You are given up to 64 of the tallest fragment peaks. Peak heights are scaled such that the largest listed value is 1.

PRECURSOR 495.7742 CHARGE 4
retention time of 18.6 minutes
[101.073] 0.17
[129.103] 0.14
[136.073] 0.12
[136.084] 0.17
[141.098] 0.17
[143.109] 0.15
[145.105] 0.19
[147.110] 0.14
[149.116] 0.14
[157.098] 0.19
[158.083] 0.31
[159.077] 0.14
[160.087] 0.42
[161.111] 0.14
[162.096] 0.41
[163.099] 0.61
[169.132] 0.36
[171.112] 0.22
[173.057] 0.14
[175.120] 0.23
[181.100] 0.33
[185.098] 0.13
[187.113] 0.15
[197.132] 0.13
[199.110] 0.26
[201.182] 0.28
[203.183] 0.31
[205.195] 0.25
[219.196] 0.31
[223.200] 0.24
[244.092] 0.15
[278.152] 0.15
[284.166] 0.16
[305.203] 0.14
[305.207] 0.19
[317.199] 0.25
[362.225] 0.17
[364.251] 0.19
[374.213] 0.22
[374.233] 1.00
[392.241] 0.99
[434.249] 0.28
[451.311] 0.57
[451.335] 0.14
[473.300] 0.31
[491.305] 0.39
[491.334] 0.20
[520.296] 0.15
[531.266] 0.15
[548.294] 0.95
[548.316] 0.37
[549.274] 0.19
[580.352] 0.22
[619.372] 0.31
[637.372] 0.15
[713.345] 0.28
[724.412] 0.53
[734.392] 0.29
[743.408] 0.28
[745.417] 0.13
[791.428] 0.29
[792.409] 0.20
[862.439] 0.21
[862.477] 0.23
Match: [iTRAQ8plex]-SVQDGAPTPVSGEK[iTRAQ8plex] (secure)
Mods: an iTRAQ 8-plex tag on the N-terminus and an iTRAQ 8-plex tag on K14; Formula: C71[13C]14H142N22[15N]2O29; Theoretical neutral mass: 1979.0785 Da; Error: -5.4 ppm; Matched intensity: 28%; Cleavages seen: 10 of 13; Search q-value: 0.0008; Source protein: Collagen type VI alpha 3 chain (COL6A3, A0ABI7X184); Organism: Felis catus; Measured neutral mass: 1979.068 Da; Order taken from the database: P7-V10
Identified fragments: 392.241 b_1 | 451.311 y_1 | 724.412 y_4 | 491.305 b_2 | 619.372 b_3 | 473.300 b_2-H2O | 791.428 b_5 | 734.392 b_4 | 580.352 y_2 | 862.439 b_6 | 364.251 a_1 | 305.207 whole tag | 244.092 internal-DGA | 637.372 y_3

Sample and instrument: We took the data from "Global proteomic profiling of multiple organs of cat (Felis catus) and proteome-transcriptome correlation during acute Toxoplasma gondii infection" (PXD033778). Species sampled: Felis catus. Sample conditions: time: 7 days post-infection. Peptides were generated by digestion with trypsin. Which instrument? TripleTOF 5600.